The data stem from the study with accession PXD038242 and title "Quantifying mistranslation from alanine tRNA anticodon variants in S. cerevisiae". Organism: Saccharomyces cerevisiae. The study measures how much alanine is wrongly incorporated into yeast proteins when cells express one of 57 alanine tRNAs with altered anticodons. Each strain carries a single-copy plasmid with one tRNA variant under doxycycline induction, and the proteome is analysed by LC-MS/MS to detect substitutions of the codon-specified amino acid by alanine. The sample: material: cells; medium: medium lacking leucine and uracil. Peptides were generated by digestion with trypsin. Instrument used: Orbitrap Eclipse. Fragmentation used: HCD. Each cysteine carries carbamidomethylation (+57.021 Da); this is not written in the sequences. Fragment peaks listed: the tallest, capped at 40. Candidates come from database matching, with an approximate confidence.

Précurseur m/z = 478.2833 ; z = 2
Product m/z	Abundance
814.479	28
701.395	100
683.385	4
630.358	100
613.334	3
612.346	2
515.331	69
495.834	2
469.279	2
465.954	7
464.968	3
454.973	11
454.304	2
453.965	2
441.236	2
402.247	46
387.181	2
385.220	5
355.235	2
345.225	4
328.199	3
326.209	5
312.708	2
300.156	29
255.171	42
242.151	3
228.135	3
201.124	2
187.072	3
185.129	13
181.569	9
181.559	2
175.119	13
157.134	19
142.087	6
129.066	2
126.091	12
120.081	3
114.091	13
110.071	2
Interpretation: [Acetyl]-VLADLGK[Acetyl]R (0.99)
Chemical formula: C42H74N12O13
Precursor error: +2.3 ppm
Bond coverage: 7 of 7
Protein match: Signal recognition particle subunit SRP54 (SRP54, P20424)
Location: 2-9
Protein's organism: Saccharomyces cerevisiae
Neutral mass: 954.552 Da
Order not shown by the fragments: none
Identified fragments: 175.119 y1, 345.225 y2, 402.247 y3, 515.331 y4, 630.358 y5, 701.395 y6, 814.479 y7, 142.087 b1, 255.171 b2, 326.209 b3, 441.236 b4, 328.199 y2-NH3, 385.220 y3-NH3, 612.346 y5-H2O, 613.334 y5-NH3, 683.385 y6-H2O, 114.091 a1, 469.279 p-H2O^2+, 157.134 int LA-CO, 185.129 int LA, 187.072 int AD, 228.135 int GK[Acetyl], 300.156 int LAD, 126.091 immonium K(ac)-NH3